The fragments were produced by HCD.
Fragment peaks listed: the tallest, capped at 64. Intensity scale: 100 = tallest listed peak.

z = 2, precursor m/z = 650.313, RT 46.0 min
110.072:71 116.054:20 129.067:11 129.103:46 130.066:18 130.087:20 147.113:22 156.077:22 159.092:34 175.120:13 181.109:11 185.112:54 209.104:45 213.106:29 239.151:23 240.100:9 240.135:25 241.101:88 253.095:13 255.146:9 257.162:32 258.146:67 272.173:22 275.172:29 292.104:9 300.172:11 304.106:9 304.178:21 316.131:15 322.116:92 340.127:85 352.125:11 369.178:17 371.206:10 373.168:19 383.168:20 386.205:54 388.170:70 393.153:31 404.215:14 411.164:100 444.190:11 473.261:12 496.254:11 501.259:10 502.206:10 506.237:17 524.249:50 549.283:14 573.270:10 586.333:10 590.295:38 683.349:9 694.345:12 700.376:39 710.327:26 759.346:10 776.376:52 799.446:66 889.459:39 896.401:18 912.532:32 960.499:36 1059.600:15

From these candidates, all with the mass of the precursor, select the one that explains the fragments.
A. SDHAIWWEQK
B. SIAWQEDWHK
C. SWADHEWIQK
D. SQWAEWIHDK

It is A, SDHAIWWEQK.

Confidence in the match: confident
Matched peaks: 110.07 (immonium H) | 129.10 (y1-H2O) | 130.09 (y1-NH3) | 147.11 (y1) | 159.09 (immonium W) | 181.11 (HA-CO internal) | 209.10 (HA internal) | 253.10 (DH internal) | 257.16 (y2-H2O) | 258.15 (y2-NH3) | 275.17 (y2) | 300.17 (IW internal) | 316.13 (WE internal) | 322.12 (b3-H2O) | 340.13 (b3) | 371.21 (AIW internal) | 373.17 (WW internal) | 383.17 (a4) | 386.21 (y3-H2O) | 393.15 (b4-H2O) | 404.22 (y3) | 411.16 (b4) | 444.19 (WEQ internal) | 496.25 (a5) | 506.24 (b5-H2O) | 524.25 (b5) | 549.28 (y8^2+) | 573.27 (y4-NH3) | 590.30 (y4) | 710.33 (b6) | 759.35 (y5-NH3) | 776.38 (y5) | 889.46 (y6) | 896.40 (b7) | 960.50 (y7)